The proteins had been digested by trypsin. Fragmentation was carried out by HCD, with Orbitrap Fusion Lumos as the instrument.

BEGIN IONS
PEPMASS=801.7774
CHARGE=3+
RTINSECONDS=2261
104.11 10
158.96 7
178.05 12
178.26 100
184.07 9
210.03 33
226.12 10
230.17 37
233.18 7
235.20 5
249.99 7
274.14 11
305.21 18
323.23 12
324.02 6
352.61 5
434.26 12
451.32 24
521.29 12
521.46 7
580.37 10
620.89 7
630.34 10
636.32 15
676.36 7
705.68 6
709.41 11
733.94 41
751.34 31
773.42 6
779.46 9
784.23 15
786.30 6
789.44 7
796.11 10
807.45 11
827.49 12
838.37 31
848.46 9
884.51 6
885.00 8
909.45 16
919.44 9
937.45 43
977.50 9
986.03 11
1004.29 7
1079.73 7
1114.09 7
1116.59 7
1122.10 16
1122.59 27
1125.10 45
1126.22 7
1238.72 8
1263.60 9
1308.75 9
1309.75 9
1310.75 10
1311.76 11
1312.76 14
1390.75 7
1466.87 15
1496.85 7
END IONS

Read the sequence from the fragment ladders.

From precursor m/z 801.7774 and charge 3+, the neutral mass comes to 2402.310 Da.

y series, read from the C-terminus, beginning at water plus a proton (19.018):
y1 451.32: +432.30 = K(+304.21)
y2 580.37: +129.05 = E
y3 709.41: +129.04 = E
y 1466.87: +757.46 = a gap, not read here
Step from the final y ion to the whole peptide (MH+): 936.45 = a gap, not read here

b ladder from the N-terminus, baseline proton = 1.007:
b1 434.26: +433.25 = E with the terminal +304.21
b2 521.29: +87.03 = S
b3 636.32: +115.03 = a mass that would fit D
b4 751.34: +115.02 = D
b5 838.37: +87.03 = S
b6 937.45: +99.08 = V

Together the steps give (tmtpro)-ES<gap 115.03>DSV<gap 757.46>EEK(tmtpro), with each open stretch written as its mass.

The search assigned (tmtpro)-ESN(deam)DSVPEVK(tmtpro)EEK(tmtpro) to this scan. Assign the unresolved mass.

N(deam) weighs 115.027, for the gap of 115.03.
PEVK(tmtpro) weighs 757.466, for the gap of 757.46.
Peptide mass: 2402.300 Da (calculated).

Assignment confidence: firm, 99%
Annotated peaks: 451.32 y1, 580.37 y2, 709.41 y3, 620.89 y5 2+, 1466.87 y7, 733.94 y7 2+, 884.51 y10 2+, 434.26 b1, 521.29 b2, 636.32 b3, 751.34 b4, 838.37 b5, 937.45 b6, 919.44 b6-H2O, 909.45 a6, 796.11 precursor-NH3 3+, 305.21 cleaved tag, 885.00 y10 2+ 13C